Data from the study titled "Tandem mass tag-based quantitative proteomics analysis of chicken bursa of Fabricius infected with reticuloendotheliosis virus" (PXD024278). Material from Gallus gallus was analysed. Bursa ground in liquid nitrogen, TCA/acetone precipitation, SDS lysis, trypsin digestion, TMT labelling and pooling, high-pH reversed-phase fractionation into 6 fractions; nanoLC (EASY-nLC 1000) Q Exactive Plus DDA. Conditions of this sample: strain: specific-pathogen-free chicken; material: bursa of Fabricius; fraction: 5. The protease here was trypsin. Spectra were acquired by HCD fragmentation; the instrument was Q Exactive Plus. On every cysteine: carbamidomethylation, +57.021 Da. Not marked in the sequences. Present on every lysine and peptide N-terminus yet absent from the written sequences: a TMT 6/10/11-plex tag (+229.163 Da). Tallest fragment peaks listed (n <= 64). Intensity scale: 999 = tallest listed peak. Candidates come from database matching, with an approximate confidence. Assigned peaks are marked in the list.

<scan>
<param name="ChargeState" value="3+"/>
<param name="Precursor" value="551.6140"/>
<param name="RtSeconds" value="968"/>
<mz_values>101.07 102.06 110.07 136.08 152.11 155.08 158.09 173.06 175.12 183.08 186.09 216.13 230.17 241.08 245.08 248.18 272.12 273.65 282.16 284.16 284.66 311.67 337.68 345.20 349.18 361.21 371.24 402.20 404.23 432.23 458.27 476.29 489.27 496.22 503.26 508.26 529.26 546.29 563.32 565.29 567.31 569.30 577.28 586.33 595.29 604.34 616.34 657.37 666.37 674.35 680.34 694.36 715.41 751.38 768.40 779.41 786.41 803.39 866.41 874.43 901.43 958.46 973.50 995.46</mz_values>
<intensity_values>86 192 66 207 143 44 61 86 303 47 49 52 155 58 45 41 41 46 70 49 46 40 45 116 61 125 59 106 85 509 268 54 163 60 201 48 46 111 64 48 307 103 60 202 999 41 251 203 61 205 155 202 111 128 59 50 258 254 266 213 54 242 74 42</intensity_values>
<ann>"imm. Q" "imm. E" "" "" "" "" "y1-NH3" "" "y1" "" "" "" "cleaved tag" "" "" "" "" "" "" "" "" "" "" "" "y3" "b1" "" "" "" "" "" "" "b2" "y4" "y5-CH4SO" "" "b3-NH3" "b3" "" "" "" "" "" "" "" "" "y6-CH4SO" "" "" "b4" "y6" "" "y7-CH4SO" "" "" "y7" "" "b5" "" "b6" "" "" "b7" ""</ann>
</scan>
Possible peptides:
  MQGQEAVLAM[Oxidation]SSR (almost certain)
Chemical formula: C64[13C]4H118N19[15N]O23S2; Calculated mass: 1651.8225 Da; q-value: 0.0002; Protein match: Splicing factor 3B subunit 3 (SF3B3, A0A1D6UPS9); Taxon: Gallus gallus; Order taken from the database: L8-A9